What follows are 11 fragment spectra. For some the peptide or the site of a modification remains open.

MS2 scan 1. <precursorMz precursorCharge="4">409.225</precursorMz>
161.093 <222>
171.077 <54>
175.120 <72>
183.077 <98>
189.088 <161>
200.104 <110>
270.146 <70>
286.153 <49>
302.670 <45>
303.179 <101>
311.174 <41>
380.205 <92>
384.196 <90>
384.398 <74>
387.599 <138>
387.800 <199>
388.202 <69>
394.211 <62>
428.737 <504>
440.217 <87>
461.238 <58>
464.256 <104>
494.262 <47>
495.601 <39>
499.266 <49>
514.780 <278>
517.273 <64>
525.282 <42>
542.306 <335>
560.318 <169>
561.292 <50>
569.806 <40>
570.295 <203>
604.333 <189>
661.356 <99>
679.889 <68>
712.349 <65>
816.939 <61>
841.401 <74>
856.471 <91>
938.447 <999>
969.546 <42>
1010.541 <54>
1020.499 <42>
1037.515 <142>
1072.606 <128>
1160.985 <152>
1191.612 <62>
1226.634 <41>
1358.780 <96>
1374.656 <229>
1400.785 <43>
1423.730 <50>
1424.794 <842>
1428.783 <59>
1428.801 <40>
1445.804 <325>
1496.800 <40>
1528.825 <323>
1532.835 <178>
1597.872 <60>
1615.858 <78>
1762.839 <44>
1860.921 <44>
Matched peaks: 604.333 y(6); 302.670 y(6)^2+; 1072.606 y(10); 1358.780 y(13); 679.889 y(13)^2+; 1445.804 y(14); 1532.835 y(15); 189.088 b(2); 1428.783 y(14)-NH3; 171.077 b(2)-H2O; 161.093 a(2)
Best candidate: TSSGTKPSVK(+57.02)PTSATK
Reliability: very low, 35%
Other candidates: none of these [medium, 65%]
Neutral mass: 1632.871 Da

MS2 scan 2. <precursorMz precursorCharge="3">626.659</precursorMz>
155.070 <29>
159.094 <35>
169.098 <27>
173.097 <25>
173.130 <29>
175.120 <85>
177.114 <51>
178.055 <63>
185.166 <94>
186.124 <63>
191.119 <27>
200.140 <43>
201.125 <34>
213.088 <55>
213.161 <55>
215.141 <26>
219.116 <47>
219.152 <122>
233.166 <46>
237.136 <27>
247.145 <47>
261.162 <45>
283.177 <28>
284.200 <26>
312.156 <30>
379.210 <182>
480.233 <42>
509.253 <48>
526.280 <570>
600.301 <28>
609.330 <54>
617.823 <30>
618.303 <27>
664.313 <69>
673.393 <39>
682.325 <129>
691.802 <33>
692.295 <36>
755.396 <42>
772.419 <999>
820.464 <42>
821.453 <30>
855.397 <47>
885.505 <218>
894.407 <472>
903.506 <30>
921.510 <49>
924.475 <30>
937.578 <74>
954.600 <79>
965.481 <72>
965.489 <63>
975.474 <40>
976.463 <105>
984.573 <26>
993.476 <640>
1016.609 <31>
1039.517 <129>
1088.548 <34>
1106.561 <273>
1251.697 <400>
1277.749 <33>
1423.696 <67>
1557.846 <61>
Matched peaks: 175.120 y(1); 379.210 y(3); 526.280 y(4); 772.419 y(6); 885.505 y(7); 984.573 y(8); 480.233 b(3); 682.325 b(5); 894.407 b(7); 993.476 b(8); 1106.561 b(9); 509.253 y(4)-NH3; 755.396 y(6)-NH3; 664.313 b(5)-H2O; 975.474 b(8)-H2O; 1088.548 b(9)-H2O; 965.481 a(8); 185.166 int VI-CO; 213.088 int PD; 213.161 int VI; 219.152 int FV-CO; 233.166 int IF-CO; 247.145 int FV; 261.162 int IF; 312.156 int PDV
Best candidate: (+57.02)-MYKTTPDVIFVFGFR
Reliability: low, 55%
Other candidates: MYK(+57.02)TTPDVIFVFGFR [very low, 15%]; none of these [very low, 30%]
Neutral mass: 1876.955 Da

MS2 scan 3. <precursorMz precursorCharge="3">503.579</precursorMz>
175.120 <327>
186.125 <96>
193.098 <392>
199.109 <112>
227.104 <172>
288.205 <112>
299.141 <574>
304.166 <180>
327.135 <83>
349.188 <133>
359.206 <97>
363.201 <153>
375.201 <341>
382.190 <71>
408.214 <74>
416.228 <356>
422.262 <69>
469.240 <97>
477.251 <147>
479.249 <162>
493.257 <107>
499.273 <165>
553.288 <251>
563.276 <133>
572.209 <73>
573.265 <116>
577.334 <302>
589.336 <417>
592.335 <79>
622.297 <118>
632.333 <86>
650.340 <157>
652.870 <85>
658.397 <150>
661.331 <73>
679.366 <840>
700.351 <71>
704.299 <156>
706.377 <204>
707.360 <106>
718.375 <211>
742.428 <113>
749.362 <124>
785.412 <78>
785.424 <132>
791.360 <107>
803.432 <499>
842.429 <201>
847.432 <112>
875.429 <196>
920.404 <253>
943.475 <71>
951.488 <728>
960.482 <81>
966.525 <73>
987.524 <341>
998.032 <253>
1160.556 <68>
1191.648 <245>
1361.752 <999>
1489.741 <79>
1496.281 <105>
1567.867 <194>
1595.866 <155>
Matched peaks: 175.120 y(1); 304.166 y(2); 375.201 y(3); 589.336 y(5); 718.375 y(6); 847.432 y(7); 1160.556 y(10); 349.188 b(2); 791.360 b(6); 920.404 b(7); 193.098 a(1)
Best candidate: (+57.02)-YKPESEELTAER
Reliability: low, 40%
Other candidates: YK(+57.02)PESEELTAER [very low, 30%]; none of these [very low, 30%]
Neutral mass: 1507.715 Da

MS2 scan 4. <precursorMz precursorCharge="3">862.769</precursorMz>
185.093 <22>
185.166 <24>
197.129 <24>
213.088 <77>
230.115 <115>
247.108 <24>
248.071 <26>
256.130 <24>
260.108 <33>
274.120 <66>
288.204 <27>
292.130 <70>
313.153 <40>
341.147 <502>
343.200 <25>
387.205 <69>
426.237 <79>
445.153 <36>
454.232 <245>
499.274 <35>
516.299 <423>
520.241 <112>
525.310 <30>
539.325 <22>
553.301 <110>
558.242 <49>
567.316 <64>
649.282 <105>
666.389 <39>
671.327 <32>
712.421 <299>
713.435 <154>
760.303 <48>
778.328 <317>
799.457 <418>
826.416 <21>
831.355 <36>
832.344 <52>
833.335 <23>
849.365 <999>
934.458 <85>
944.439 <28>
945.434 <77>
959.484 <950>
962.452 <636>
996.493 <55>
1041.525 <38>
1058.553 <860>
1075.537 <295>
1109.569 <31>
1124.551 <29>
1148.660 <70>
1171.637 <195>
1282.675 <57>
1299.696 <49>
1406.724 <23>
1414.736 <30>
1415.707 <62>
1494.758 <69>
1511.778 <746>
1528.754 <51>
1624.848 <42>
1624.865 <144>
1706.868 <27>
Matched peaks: 288.204 y(2); 516.299 y(4); 712.421 y(6); 799.457 y(7); 959.484 y(8); 1058.553 y(9); 1171.637 y(10); 1299.696 y(11); 1414.736 y(12); 1511.778 y(13); 1624.848 y(14); 292.130 b(2); 520.241 b(4); 649.282 b(5); 778.328 b(6); 849.365 b(7); 962.452 b(8); 1075.537 b(9); 1528.754 b(13); 499.274 y(4)-NH3; 1041.525 y(9)-NH3; 1282.675 y(11)-NH3; 1494.758 y(13)-NH3; 274.120 b(2)-H2O; 387.205 b(3)-H2O; 831.355 b(7)-H2O; 944.439 b(8)-H2O; 934.458 a(8); 185.093 int SP; 197.129 int PV; 213.088 int PD; 248.071 int C(+57.02)S; 260.108 int VC(+57.02); 341.147 int PDQ; 454.232 int LPDQ; 553.301 int PDQIV
Best candidate: (+57.02)-FSLDEEAILPDQIVC(+57.02)SPVPMLR
Reliability: medium, 65%
Other candidates: none of these [very low, 35%]
Neutral mass: 2585.285 Da

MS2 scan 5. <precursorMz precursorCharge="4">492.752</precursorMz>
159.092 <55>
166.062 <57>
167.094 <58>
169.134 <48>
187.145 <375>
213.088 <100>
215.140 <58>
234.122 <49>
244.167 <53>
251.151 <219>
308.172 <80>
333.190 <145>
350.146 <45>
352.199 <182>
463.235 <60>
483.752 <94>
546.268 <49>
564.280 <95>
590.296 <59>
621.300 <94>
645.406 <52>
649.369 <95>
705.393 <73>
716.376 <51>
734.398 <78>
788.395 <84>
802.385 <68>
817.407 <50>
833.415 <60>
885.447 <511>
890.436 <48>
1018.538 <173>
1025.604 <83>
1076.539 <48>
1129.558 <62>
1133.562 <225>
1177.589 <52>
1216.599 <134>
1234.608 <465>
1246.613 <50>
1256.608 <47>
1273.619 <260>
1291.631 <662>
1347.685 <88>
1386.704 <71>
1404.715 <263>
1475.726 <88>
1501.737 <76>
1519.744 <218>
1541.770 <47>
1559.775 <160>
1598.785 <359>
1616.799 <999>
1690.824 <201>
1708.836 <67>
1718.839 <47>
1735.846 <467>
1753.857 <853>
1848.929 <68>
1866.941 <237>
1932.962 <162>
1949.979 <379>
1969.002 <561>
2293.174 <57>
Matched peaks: 333.190 y(2); 590.296 y(4); 833.415 y(6); 1018.538 y(7); 1133.562 y(8); 1234.608 y(9); 1291.631 y(10); 1404.715 y(11); 1519.744 y(12); 1616.799 y(13); 1753.857 y(14); 1866.941 y(15); 215.140 b(2); 352.199 b(3); 564.280 b(5); 1216.599 y(9)-H2O; 1273.619 y(10)-H2O; 1386.704 y(11)-H2O; 1501.737 y(12)-H2O; 1598.785 y(13)-H2O; 1735.846 y(14)-H2O; 1848.929 y(15)-H2O; 546.268 b(5)-H2O; 716.376 b(7)-H2O; 187.145 a(2); 213.088 int PD; 251.151 int LH; 350.146 int HPD; 463.235 int LHPD; 159.092 imm. W
Best candidate: TLHPDLGTDK(+57.02)DKEQWK
Reliability: very low, 35%
Other candidates: TLHPDLGTDKDK(+57.02)EQWK [very low, 30%]; TLHPDLGTDKD(+57.02)KEQWK [very low, 5%]; none of these [very low, 30%]
Neutral mass: 1966.979 Da

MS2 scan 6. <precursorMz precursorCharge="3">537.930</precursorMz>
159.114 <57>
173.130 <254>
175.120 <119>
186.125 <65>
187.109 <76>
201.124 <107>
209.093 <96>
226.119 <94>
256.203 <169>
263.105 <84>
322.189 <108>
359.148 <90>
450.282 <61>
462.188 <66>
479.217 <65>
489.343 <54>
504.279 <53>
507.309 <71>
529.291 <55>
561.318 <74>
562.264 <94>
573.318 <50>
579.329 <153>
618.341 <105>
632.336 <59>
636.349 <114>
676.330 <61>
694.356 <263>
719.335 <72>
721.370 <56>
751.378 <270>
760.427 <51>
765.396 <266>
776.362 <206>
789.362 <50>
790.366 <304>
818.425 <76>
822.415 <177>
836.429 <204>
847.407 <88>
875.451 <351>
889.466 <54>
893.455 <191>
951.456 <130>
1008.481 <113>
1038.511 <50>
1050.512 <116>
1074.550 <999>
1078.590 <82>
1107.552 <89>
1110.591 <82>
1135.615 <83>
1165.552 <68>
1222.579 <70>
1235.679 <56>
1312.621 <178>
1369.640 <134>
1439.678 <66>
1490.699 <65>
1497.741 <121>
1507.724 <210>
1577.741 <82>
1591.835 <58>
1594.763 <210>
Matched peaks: none
Best candidate: unknown
Neutral mass: 1610.768 Da

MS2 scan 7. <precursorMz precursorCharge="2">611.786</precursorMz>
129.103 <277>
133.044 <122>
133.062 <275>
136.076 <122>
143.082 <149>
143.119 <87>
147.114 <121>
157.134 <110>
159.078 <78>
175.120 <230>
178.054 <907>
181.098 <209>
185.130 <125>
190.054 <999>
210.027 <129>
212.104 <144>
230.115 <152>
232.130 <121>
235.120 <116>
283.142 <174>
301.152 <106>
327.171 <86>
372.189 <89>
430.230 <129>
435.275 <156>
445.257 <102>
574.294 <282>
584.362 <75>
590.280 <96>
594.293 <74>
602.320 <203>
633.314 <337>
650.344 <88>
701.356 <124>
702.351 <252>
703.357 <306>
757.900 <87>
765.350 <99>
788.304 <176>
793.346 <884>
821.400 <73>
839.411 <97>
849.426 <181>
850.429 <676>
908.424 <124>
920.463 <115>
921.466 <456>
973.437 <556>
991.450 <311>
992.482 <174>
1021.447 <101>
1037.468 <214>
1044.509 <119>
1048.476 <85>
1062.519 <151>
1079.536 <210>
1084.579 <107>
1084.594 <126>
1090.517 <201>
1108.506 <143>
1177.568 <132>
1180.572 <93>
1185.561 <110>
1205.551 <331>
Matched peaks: 133.062 y(1); 232.130 y(2); 430.230 y(4); 633.314 b(5); 793.346 b(6); 991.450 b(8); 1090.517 b(9); 973.437 b(8)-H2O; 765.350 a(6); 1062.519 a(9); 133.044 imm. C(cam)
Best candidate: RNQSFC(+57.02)PTVN
Reliability: low, 60%
Other candidates: none of these [low, 40%]
Neutral mass: 1221.557 Da

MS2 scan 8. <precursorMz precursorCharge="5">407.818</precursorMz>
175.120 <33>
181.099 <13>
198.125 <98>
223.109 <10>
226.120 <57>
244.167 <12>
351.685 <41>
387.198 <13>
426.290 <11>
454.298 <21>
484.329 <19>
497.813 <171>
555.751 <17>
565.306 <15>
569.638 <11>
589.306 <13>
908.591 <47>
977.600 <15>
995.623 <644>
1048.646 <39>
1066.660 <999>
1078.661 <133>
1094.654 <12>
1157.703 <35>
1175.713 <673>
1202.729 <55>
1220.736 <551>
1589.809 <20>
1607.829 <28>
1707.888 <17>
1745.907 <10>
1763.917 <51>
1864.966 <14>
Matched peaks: 244.167 y(2); 1607.829 y(13); 569.638 y(14)^3+; 1763.917 y(15); 1864.966 y(16); 1589.809 y(13)-H2O; 1745.907 y(15)-H2O
Best candidate: GITGVEDKESWHGK(+57.02)PLPK
Reliability: very low, 10%
Other candidates: GITGVEDK(+57.02)ESWHGKPLPK [very low, 10%]; GITGVEDKESWH(+57.02)GKPLPK [very low, 10%]; none of these [medium, 70%]
Neutral mass: 2034.054 Da

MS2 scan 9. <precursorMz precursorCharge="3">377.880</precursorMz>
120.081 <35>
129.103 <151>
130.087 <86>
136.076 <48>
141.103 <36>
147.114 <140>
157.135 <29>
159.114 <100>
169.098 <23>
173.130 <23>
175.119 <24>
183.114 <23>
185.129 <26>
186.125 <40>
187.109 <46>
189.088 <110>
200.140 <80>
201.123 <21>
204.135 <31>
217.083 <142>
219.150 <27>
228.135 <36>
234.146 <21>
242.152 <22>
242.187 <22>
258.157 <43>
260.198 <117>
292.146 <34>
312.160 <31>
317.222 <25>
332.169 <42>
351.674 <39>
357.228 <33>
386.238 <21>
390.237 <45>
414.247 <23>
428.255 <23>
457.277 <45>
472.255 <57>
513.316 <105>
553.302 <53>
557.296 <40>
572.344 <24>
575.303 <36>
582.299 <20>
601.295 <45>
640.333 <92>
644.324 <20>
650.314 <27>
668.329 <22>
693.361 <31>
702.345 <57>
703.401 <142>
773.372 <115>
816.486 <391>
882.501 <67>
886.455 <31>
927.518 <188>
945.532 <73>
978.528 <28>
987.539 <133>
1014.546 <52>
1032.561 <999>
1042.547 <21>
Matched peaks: 147.114 y(1); 260.198 y(2); 575.303 y(4); 703.401 y(5); 816.486 y(6); 945.532 y(7); 1032.561 y(8); 187.109 b(2); 129.103 y(1)-H2O; 130.087 y(1)-NH3; 242.187 y(2)-H2O; 428.255 y(3)-H2O; 557.296 y(4)-H2O; 927.518 y(7)-H2O; 1014.546 y(8)-H2O; 169.098 b(2)-H2O; 159.114 a(2); 189.088 int SE-CO; 217.083 int SE
Best candidate: VSELKEE(+57.02)LK
Reliability: medium, 65%
Other candidates: VSELKE(+57.02)ELK [very low, 10%]; none of these [very low, 25%]
Neutral mass: 1130.618 Da

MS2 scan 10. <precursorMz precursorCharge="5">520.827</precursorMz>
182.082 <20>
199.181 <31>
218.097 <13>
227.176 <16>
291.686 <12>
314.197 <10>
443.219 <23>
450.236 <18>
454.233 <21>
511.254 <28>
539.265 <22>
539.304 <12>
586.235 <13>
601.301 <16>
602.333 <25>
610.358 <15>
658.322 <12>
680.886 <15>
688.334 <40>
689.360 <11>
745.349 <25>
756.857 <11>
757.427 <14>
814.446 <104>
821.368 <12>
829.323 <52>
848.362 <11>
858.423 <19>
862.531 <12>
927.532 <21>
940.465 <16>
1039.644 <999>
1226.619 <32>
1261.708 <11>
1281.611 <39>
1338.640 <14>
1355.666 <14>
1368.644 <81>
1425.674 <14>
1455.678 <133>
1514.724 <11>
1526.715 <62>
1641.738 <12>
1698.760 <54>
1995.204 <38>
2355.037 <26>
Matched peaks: 443.219 y(3); 689.360 y(5); 940.465 y(8); 539.265 y(9)^2+; 1281.611 y(11); 1368.644 y(12); 1455.678 y(13); 1526.715 y(14); 1641.738 y(15); 821.368 y(15)^2+; 1698.760 y(16); 2355.037 y(24); 218.097 a(2)
Best candidate: (+57.02)-GMGGHGYGGAGDASSGFHGGHFVHMR
Reliability: very low, 35%
Other candidates: none of these [medium, 65%]
Neutral mass: 2599.099 Da

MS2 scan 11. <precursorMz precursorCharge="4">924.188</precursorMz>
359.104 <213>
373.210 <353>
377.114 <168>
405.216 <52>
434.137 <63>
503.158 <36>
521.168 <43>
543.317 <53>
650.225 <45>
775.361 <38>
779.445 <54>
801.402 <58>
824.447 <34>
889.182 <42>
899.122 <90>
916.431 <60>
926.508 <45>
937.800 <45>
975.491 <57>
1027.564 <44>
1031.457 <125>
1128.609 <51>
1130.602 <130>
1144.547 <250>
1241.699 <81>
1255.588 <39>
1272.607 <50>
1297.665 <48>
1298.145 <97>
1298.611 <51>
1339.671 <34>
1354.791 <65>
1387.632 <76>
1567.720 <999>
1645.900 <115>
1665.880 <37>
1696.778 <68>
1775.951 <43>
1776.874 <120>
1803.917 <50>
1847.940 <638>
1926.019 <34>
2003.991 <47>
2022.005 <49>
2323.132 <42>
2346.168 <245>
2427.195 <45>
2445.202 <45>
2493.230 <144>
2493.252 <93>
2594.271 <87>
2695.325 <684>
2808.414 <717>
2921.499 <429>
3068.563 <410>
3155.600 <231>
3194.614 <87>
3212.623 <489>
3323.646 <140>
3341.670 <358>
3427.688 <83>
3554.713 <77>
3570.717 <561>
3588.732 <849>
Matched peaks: none
Best candidate: no peptide assigned
Neutral mass: 3692.723 Da

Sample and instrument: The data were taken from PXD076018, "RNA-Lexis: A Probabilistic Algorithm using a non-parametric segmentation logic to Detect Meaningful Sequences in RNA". The sample was prepared from Homo sapiens. Digest: trypsin. Spectra from Orbitrap Exploris 480. Note that fragments of known charge are reported as if singly charged.